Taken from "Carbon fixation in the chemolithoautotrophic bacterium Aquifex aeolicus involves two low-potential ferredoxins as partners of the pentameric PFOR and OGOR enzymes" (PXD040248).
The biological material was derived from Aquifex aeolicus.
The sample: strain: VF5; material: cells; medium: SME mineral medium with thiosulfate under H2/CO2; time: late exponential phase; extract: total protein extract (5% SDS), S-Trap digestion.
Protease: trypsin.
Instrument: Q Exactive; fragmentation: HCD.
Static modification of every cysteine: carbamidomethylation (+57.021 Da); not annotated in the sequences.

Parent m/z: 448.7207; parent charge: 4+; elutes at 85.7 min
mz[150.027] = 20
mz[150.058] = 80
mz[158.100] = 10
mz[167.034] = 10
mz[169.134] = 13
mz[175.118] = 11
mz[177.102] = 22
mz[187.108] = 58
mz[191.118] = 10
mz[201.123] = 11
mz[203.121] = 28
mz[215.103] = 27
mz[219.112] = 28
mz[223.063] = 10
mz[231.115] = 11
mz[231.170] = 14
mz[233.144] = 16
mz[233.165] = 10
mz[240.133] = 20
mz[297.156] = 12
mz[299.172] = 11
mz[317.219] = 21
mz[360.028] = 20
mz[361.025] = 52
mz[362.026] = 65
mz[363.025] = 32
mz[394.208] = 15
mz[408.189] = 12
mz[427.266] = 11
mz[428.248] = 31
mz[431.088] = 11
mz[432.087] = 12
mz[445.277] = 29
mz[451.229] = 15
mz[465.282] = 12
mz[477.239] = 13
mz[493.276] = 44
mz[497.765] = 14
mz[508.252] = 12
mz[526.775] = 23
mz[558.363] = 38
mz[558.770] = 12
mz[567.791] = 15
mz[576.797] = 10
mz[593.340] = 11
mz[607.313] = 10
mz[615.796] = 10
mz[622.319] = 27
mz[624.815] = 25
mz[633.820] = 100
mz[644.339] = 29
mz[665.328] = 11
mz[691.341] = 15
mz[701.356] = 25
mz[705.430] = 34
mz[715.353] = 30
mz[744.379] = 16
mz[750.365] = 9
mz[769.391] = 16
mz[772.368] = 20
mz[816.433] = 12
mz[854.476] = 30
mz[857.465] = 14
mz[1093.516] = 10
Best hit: DVVHGVHIHGTNYNVM
Match confidence: 99%
Modified residues: none
Precursor error: +0.8 ppm
Share of listed intensity explained: 33%
Protein: Cytochrome c oxidase subunit II (coxB2, O67936)
Position in protein: 29-44
Specificity: one end was not made by the enzyme
Order not fixed by the main ion series: D1-V2, V3-H4, V6-H7, G10-T11
Marked peaks:
y1: 150.058
a2: 187.108
b2: 215.103
y2-H2O: 231.115
b4: 451.229
b13 3+: 477.239
b9 2+: 497.765
b5: 508.252
b11-H2O 2+: 567.791
b11 2+: 576.797
b12-H2O 2+: 624.815
b12 2+: 633.820
b13 2+: 715.353
b7: 744.379
b14 2+: 772.368
b8: 857.465